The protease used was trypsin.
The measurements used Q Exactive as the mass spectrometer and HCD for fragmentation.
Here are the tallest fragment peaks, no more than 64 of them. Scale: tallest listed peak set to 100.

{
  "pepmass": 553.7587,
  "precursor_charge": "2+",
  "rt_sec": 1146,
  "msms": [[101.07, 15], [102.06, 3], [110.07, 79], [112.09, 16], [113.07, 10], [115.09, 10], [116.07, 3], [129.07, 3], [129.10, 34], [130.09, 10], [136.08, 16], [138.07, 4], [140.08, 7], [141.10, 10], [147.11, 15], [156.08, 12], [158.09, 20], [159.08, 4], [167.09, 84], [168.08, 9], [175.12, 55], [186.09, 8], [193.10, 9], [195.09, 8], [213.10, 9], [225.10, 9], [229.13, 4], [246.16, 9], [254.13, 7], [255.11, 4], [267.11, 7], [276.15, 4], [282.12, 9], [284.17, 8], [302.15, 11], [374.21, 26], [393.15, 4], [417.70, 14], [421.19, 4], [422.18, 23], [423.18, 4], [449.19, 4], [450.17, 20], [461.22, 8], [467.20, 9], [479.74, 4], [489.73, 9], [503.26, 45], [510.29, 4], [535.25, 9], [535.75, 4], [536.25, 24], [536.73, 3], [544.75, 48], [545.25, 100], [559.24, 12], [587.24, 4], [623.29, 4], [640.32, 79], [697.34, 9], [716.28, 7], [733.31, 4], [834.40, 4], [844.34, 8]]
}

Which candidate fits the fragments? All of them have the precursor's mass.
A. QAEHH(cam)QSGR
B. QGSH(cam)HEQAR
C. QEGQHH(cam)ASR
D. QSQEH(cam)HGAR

B
Matched ions (b and y): 2 for A, 12 for B, 2 for C and 3 for D.

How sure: 90%
Peaks accounted for:
- 101.07: a1
- 102.06: imm. E
- 110.07: imm. H
- 112.09: imm. R-17
- 158.09: a2
- 168.08: b2-18
- 175.12: y1
- 186.09: b2
- 225.10: b4-18^2
- 229.13: y2-17
- 246.16: y2
- 254.13: int(SH(cam)-28)
- 255.11: b3-18
- 267.11: int(HE)
- 282.12: int(SH(cam))
- 374.21: y3
- 417.70: y6^2
- 422.18: b7-18^2
- 449.19: b4-18
- 450.17: b4-17
- 461.22: y7^2
- 467.20: b4
- 489.73: y8^2
- 503.26: y4
- 544.75: parent-18^2
- 545.25: parent-17^2
- 587.24: b5-17
- 623.29: y5-17
- 640.32: y5
- 716.28: b6-17
- 733.31: b6
- 834.40: y6
- 844.34: b7-17